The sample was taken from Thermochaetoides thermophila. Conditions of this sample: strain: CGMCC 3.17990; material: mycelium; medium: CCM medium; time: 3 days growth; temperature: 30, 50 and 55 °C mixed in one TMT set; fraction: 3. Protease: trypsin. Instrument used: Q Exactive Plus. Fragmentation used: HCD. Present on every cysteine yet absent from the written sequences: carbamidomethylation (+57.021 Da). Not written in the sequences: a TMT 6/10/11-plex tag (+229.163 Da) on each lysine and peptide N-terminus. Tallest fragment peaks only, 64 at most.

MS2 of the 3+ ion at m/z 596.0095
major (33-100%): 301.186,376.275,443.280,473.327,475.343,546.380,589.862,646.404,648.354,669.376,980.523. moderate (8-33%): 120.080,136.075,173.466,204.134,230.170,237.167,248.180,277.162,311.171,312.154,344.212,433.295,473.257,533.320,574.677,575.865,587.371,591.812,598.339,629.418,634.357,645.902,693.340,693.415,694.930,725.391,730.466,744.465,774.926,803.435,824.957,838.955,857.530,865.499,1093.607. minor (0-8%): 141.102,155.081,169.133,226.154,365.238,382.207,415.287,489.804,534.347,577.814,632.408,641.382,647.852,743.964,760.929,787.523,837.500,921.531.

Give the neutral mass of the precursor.
The expression (m/z − 1.00728) × 3 evaluates to 1785.007 Da.

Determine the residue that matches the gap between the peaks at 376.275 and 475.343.
The gap comes to 99.068. The residue that fits is valine (V), residue mass 99.068.

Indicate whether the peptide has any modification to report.
Yes, the peptide is modified: oxidation on M9.

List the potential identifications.
1) NVPEPVDLM[+15.9949]AVK (99%)

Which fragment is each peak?
m/z 376.275: y1
m/z 475.343: y2
m/z 546.380: y3
m/z 693.415: y4
m/z 921.531: y6
m/z 344.212: b1
m/z 443.280: b2
m/z 669.376: b4
m/z 865.499: b6
m/z 980.523: b7
m/z 1093.607: b8
m/z 629.418: y4-CH4SO
m/z 857.530: y6-CH4SO
m/z 415.287: a2
m/z 641.382: a4
m/z 837.500: a6
m/z 574.677: precursor-CH4SO(3+)
m/z 312.154: PVD internal
m/z 230.170: tag ion